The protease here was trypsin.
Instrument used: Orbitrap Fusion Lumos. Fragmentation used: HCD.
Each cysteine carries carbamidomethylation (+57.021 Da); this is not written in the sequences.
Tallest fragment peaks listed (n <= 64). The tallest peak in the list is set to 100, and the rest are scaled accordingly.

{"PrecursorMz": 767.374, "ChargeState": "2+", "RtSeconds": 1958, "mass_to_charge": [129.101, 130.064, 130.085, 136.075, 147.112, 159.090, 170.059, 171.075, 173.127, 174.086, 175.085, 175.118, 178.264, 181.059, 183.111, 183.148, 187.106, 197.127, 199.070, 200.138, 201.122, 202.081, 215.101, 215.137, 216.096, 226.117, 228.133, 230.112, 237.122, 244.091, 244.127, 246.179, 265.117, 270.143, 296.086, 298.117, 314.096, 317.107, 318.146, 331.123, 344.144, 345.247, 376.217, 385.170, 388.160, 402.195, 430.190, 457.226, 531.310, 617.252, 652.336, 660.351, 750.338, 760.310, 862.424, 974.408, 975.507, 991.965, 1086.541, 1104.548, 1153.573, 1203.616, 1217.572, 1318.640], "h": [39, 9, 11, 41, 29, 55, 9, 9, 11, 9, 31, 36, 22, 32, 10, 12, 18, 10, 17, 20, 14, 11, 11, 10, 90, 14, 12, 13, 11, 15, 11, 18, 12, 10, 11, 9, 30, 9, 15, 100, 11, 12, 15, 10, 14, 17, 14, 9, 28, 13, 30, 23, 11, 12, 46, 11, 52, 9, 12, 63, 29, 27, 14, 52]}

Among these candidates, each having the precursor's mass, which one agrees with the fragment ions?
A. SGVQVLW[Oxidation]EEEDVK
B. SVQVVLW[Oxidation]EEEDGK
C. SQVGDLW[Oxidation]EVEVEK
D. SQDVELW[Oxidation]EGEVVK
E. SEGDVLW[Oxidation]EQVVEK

Best fit: D
Totals of matched b and y ions: 3 for A, 3 for B, 3 for C, 13 for D and 1 for E.

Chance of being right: 90%
Matched peaks: 147.112: y1, 246.179: y2, 345.247: y3, 531.310: y5, 660.351: y6, 862.424: y7, 975.507: y8, 1104.548: y9, 1203.616: y10, 1318.640: y11, 216.096: b2, 331.123: b3, 430.190: b4, 129.101: y1-18, 130.085: y1-17, 1086.541: y9-18, 199.070: b2-17, 314.096: b3-17, 402.195: a4, 187.106: int DV-28, 215.101: int DV, 244.091: int QD, 344.144: int DVE, 457.226: int DVEL, 159.090: W immonium